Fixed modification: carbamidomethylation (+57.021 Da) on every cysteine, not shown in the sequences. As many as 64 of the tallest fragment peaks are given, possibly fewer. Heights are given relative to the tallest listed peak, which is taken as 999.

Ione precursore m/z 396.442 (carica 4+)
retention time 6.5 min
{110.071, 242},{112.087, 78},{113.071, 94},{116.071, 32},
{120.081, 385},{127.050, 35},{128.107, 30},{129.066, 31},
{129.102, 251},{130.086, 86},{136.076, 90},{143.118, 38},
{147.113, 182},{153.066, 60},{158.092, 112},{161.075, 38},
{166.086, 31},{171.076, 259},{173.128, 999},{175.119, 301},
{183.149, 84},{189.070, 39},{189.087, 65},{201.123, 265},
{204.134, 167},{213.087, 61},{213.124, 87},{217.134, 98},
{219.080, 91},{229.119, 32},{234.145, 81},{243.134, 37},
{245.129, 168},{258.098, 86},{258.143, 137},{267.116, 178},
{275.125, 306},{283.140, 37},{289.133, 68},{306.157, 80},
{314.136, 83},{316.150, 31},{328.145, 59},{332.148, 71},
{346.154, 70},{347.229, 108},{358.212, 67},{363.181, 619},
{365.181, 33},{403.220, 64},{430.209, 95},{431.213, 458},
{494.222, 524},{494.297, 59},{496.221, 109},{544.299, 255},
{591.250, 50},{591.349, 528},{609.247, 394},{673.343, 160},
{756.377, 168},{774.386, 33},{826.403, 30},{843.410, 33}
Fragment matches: 175.12 [y1 +R] | 306.16 [y2 +M] | 363.18 [y3 +G] | 494.22 [y4 +M] | 609.25 [y5 +D] | 275.13 [b2 +HH] | 332.15 [b3 +G] | 431.21 [b4 +V] | 544.30 [b5 +I] | 673.34 [b6 +E] | 774.39 [b7 +T] | 158.09 [y1-NH3] | 289.13 [y2-NH3] | 346.15 [y3-NH3] | 314.14 [b3-H2O] | 756.38 [b7-H2O] | 843.41 [b8-H2O] | 403.22 [a4] | 161.08 [internal-MG-CO] | 171.08 [internal-TS-H2O] | 173.13 [internal-SL-CO] | 189.07 [internal-MG] | 189.09 [internal-TS] | 201.12 [internal-SL] | 229.12 [internal-LD] | 243.13 [internal-IE] | 316.15 [internal-SLD] | 110.07 [imm(H)] | 112.09 [imm(R-NH3)]
Top hit: HHGVIETSLDMGMR
Confidence: firm, 99%
Lower-ranked matches: n/a
PTMs: none; Formula: C65H107N21O21S2; Calculated monoisotopic mass: 1581.7392 Da; Backbone bonds with an ion: 11 of 13; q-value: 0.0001; Source protein: Small ribosomal subunit protein bS6 (rpsF, P56013); Protein positions: 33-46; Order not shown by the fragments: S8-L9

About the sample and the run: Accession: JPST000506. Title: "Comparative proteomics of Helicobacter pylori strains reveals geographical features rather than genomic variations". The enzyme used for digestion was trypsin.